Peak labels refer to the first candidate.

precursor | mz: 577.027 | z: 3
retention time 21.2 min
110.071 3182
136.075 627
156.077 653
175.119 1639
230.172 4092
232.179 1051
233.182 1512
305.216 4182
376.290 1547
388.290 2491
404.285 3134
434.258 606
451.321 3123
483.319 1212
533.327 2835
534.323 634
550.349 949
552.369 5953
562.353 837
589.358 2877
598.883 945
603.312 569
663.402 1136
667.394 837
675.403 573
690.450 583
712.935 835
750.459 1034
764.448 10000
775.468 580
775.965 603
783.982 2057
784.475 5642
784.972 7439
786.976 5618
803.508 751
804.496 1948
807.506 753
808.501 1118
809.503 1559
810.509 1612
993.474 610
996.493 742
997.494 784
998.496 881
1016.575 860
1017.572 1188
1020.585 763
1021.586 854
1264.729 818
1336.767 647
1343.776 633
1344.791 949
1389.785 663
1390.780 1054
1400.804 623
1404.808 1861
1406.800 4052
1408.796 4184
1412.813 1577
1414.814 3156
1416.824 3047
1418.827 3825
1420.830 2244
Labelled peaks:
tag ion	305.216
a1	376.290
b1	404.285
y1	451.321
b3^2+	483.319
b2	533.327
y2	552.369
b5^2+	589.358
y5^2+	598.883
y6^2+	663.402
y3	667.394
y4	764.448
Ranked matches:
- (tmtpro)-VEK(tmtpro)PDTK(tmtpro), probability 99%
Monoisotopic mass: 1728.0603 Da | Intensity explained: 30% | Neutral mass: 1728.059 Da | Order not fixed by the main ion series: none

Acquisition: The sample analysed here came from Homo sapiens. Sample conditions: material: cells. The peptides result from digestion with trypsin. Fragmentation method: HCD.